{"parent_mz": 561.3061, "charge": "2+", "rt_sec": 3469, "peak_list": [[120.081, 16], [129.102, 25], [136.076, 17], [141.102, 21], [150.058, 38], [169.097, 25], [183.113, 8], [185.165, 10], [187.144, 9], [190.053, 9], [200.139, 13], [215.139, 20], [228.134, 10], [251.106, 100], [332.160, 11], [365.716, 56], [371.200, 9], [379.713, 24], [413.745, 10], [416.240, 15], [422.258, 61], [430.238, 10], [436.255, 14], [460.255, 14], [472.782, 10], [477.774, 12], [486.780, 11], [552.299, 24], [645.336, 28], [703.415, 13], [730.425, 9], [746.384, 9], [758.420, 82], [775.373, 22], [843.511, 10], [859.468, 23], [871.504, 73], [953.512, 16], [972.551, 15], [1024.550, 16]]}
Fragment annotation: y1 (150.058) | y2 (251.106) | y8 (953.512) | y9 (1024.550) | b2 (169.097) | b3 (332.160) | b4 (460.255) | b6 (645.336) | b7 (758.420) | b7(2+) (379.713) | b8 (871.504) | b8(2+) (436.255) | b9 (972.551) | b9(2+) (486.780) | b7-NH3(2+) (371.200) | b9-H2O(2+) (477.774) | a2 (141.102) | a7 (730.425) | a8 (843.511) | precursor-H2O(2+) (552.299) | int(LT-CO) (187.144) | int(LT) (215.139) | imm Y (136.076)
Interpretation: PAYKGQILTM - 99%
Modifications: none; Chemical formula: C51H84N12O14S; Calculated monoisotopic mass: 1120.5951 Da; Precursor error: +2.3 ppm; Cleavages seen: 8 of 9; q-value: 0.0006; Protein: Carbamoyl-phosphate synthase [ammonia], mitochondrial (CPS1, P31327); Precursor neutral mass: 1120.598 Da; Order not fixed by the main ion series: G5-Q6

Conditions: The material is from Homo sapiens. Recorded for this sample: extract: HLA-I bound peptides (immunoprecipitation). Measurement was carried out with no protease digestion. Fragment spectra were generated by HCD and measured on Orbitrap Fusion Lumos.